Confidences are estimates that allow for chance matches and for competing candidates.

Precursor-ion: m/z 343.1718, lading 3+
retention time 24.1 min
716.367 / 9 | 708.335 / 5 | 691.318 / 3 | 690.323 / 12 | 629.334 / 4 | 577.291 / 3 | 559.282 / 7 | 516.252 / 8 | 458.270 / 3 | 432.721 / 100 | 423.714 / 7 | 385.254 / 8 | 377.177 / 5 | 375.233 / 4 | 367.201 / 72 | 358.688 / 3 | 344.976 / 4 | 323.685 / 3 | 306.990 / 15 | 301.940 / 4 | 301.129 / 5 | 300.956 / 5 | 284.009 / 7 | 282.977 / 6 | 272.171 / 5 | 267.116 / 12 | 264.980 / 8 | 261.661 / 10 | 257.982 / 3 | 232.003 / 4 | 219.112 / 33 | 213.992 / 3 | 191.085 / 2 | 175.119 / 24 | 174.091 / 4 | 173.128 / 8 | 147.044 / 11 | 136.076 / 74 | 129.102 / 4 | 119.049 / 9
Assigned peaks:
Y immonium	136.076
y1	175.119
a2	267.116
y5²⁺	323.685
y6-NH3²⁺	358.688
y6²⁺	367.201
y3	377.177
y7-H2O²⁺	423.714
y7²⁺	432.721
y4-NH3	516.252
y5-NH3	629.334
y6-NH3	716.367
Call: YMSIRSDR
Estimated confidence: near certain, 99%
Mods: none
Formula: C42H70N14O14S
Calculated monoisotopic mass: 1026.4917 Da
Precursor mass error: +1.9 ppm
Intensity explained: 63%
Order taken from the database: I4-R5, S6-D7

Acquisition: Sampled organism(s): Homo sapiens. Proteins were digested with trypsin. Fragmentation mode: HCD.